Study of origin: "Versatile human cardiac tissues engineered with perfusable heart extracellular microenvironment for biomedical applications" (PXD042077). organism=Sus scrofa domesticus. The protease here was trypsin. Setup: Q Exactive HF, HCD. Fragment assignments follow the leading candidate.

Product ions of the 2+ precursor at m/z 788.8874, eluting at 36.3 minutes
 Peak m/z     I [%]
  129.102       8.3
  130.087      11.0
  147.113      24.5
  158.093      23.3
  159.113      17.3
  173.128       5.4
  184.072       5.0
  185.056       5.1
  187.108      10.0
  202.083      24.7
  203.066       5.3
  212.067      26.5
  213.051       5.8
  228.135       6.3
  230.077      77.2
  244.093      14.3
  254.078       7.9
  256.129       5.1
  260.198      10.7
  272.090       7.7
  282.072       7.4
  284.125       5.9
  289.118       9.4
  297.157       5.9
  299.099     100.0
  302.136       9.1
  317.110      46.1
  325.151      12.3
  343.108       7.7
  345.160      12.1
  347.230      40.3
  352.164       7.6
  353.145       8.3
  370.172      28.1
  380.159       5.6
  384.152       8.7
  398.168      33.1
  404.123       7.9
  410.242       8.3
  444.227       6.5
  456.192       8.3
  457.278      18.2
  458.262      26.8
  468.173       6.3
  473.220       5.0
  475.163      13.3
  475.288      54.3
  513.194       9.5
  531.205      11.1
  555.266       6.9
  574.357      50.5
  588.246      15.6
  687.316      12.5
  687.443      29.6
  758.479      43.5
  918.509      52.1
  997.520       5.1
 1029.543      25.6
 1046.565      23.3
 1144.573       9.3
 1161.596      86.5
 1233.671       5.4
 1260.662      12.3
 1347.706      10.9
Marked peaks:
y1-H2O	129.102
y1-NH3	130.087
y1	147.113
int(SV-CO)	159.113
int(DS-H2O)	185.056
int(SV)	187.108
a2	202.083
int(DS)	203.066
b2-H2O	212.067
int(VQ)	228.135
b2	230.077
int(DQ)	244.093
y2	260.198
int(DSV-H2O)	284.125
a3	289.118
b3-H2O	299.099
int(DSV)	302.136
b3	317.110
int(C[+57.0215]AL)	345.160
y3	347.230
b4-H2O	398.168
int(DQC[+57.0215])	404.123
int(C[+57.0215]ALV)	444.227
y4-H2O	457.278
y4-NH3	458.262
int(QC[+57.0215]AL)	473.220
int(DQC[+57.0215]A)	475.163
y4	475.288
b5-H2O	513.194
b5	531.205
y5	574.357
y6	687.443
y7	758.479
y8	918.509
y9-NH3	1029.543
y9	1046.565
y10-NH3	1144.573
y10	1161.596
y11	1260.662
y12	1347.706
Candidate: [+57.0215]-GDSVDQC[+57.0215]ALVQSIK, 70%